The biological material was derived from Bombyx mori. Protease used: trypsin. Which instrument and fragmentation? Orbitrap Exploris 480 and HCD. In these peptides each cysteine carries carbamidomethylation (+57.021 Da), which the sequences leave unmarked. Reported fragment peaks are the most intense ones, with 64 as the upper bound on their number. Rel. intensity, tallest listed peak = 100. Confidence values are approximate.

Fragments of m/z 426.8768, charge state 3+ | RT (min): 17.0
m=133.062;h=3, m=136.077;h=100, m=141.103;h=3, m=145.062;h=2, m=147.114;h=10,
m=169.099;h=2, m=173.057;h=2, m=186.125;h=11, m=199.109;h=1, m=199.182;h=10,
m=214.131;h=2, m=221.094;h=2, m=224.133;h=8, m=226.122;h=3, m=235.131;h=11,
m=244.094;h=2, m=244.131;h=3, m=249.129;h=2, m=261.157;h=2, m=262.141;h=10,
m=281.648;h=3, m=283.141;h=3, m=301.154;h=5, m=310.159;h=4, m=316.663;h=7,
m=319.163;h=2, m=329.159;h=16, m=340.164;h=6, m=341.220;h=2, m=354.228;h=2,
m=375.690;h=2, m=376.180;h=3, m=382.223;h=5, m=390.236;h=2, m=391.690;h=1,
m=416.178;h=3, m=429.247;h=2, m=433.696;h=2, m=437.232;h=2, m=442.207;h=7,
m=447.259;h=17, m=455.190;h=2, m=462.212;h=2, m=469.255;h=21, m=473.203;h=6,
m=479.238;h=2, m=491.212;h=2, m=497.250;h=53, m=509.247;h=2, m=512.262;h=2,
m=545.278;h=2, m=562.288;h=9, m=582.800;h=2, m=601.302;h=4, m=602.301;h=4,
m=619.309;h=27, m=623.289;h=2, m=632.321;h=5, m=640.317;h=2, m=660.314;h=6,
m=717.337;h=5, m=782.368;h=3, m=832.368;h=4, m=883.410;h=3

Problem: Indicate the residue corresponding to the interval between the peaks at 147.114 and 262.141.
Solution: The spacing of 115.027 matches aspartate (D), whose residue mass is 115.027.

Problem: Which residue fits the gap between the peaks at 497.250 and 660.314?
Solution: Observed difference: 163.064. Matching residue: tyrosine (Y). Residue mass: 163.063.

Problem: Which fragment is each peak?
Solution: 136.077 [immonium Y], 497.250 [b5], 619.309 [y6], 469.255 [a5], 447.259 [y4], 329.159 [b3], 186.125 [GK internal], 262.141 [y2], 147.114 [y1], 562.288 [y5], 224.133 [y4 2+], 660.314 [b6], 301.154 [y6-H2O 2+], 382.223 [GRPA internal], 717.337 [b7], 632.321 [a6], 832.368 [b8], 310.159 [y6 2+], 601.302 [y6-H2O], 416.178 [DGKD internal], 782.368 [y7], 281.648 [y5 2+], 244.131 [y2-H2O], 141.103 [PA-CO internal], 173.057 [b2], 169.099 [PA internal], 145.062 [a2], 479.238 [b5-H2O], 249.129 [b5 2+], 545.278 [y10-NH3 2+], 214.131 [GR internal], 390.236 [y3], 221.094 [YG internal], 509.247 [b10 2+], 429.247 [y4-H2O], 391.690 [y7 2+]

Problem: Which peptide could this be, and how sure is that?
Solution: DGRPAYGDGKDK
Match confidence: confident